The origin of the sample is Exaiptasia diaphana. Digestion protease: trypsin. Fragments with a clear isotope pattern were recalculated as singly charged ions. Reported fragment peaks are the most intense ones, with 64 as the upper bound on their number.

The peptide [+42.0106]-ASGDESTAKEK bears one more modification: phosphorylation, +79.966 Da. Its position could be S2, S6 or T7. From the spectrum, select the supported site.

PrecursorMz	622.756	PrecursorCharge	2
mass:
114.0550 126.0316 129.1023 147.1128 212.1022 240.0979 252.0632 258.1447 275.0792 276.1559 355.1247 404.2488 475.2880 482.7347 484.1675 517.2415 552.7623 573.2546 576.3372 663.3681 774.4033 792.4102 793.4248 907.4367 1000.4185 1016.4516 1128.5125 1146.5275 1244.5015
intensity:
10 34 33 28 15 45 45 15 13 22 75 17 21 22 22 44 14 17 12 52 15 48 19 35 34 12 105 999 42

The modification is located at S2, i.e. [+42.0106]-AS[+79.9663]GDESTAKEK. Take y6 at 663.3681, y7 at 792.4102 and y8 at 907.4367: this evidence fits S2 and not S6. S2 accounts for y6 at 663.3681, y7 at 792.4102 and y8 at 907.4367, which T7 cannot do.

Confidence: secure, 99%
What each peak is: b1 = 114.0550; y1-H2O = 129.1023; y1 = 147.1128; b3-H3PO4 = 240.0979; y2-H2O = 258.1447; y2 = 276.1559; b4-H3PO4 = 355.1247; y3 = 404.2488; y4 = 475.2880; y9++ = 482.7347; b5-H3PO4 = 484.1675; y10-H3PO4++ = 517.2415; y5 = 576.3372; y6 = 663.3681; y7-H2O = 774.4033; y7 = 792.4102; y8 = 907.4367; b10-H3PO4 = 1000.4185; prec = 1244.5015